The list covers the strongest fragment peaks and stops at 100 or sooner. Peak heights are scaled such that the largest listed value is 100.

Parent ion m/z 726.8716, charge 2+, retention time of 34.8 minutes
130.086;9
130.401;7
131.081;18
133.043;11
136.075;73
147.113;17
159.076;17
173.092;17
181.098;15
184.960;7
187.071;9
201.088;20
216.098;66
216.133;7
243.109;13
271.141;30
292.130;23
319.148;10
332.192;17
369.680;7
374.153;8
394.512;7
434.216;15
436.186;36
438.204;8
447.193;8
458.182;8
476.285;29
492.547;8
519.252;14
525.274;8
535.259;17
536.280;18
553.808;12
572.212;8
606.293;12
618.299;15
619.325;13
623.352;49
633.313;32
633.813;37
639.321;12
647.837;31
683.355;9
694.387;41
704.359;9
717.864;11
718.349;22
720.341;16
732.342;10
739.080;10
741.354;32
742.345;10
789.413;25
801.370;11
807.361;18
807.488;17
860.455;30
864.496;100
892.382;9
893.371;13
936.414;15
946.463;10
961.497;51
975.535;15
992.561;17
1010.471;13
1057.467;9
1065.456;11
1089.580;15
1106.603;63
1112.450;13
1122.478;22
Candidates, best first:
1. SAGMNQGLAFGGSKK (0.99)
PTMs: none | Chemical formula: C61H101N19O20S | Calculated mass: 1451.7191 Da | Error: +6.6 ppm | Intensity explained: 43% | Bond coverage: 11 of 14 | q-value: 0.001 | Taxon: Mus musculus | Precursor neutral mass: 1451.729 Da | Residues whose order the peaks leave open: G11-K14
Fragment assignments:
130.086  y1-NH3
131.081  a2
147.113  y1
159.076  b2
216.098  b3
216.133  SK internal
243.109  NQ internal
374.153  MNQ internal
476.285  y5
553.808  y11++
572.212  b6-NH3
619.325  y12++
623.352  y6
639.321  y13-NH3++
647.837  y13++
683.355  y14++
694.387  y7
717.864  prec-H2O++
718.349  prec-NH3++
807.488  y8
864.496  y9
975.535  y10-NH3
992.561  y10
1089.580  y11-NH3
1106.603  y11

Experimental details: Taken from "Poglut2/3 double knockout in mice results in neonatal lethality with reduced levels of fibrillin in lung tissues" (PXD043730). Sampled organism(s): Mus musculus. The protease used was trypsin. Mass spectrometer: Q Exactive. Fragmentation method: HCD.